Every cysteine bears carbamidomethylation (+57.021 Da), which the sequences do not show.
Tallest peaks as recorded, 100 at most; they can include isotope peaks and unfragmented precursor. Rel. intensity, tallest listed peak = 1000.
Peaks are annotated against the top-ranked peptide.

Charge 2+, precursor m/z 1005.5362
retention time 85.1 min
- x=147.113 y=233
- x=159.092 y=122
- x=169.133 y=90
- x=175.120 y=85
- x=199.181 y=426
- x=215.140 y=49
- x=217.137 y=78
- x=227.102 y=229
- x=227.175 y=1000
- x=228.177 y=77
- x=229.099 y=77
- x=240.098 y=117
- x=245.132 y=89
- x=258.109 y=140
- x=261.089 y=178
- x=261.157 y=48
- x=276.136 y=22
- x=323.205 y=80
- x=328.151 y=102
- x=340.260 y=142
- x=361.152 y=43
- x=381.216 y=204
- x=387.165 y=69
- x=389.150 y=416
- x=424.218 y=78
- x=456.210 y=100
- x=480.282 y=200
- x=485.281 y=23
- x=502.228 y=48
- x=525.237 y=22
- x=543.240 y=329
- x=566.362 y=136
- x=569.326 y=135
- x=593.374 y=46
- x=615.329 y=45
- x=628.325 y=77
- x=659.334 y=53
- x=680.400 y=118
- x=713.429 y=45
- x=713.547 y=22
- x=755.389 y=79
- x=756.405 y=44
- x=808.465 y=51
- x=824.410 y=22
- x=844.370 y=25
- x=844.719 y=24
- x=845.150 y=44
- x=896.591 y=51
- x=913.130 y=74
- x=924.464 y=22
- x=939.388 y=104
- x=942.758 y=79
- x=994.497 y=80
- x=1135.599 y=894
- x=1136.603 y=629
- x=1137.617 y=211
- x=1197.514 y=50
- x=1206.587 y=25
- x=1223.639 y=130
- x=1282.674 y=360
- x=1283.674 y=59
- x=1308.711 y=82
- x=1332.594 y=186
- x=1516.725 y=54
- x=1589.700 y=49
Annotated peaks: 147.113: y1+ +K; 381.216: y3+ +SF; 480.282: y4+ +V; 593.374: y5+ +I; 680.400: y6+ +S; 808.465: y8+ +GA; 1135.599: y11+ +PET; 1282.674: y12+ +F; 227.175: b2+ +IL; 340.260: b3+ +I; 199.181: a2+; 217.137: internal IM-CO; 227.102: internal PE; 240.098: internal EQ-H2O; 245.132: internal IM; 258.109: internal EQ; 261.089: internal ME; 276.136: internal QF; 328.151: internal PET; 389.150: internal MEQ; 456.210: internal PETGA; 502.228: internal EQFP; 543.240: internal PETGAS; 228.177: b2+ isotope; 1136.603: y11+ isotope; 1283.674: y12+ isotope
First choice: ILIMEQFPETGASIVSFK [high]; alternatively LLIMEQFPETGASIVSFK [very low]
The sequence fits with Ile and with Leu.
Elemental formula: C93H148N20O27S
Matched intensity: 70%
Observed mass: 2009.058 Da
Residues whose order the peaks leave open: M4-Q6, P8-T10, G11-A12, S16-F17

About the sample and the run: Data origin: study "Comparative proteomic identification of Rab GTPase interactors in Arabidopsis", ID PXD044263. Organism: Arabidopsis thaliana. Conditions of this sample: strain: Col-0; material: roots; treatment: naphthyl acetic acid; dose: 5 µM; time: 3 days after treatment (17 days growth); medium: 0.3x Murashige and Skoog, 1% sucrose, liquid; extract: anti-GFP co-immunoprecipitation of crosslinked microsomes. Proteolytic enzyme: trypsin. The instrument was Q Exactive.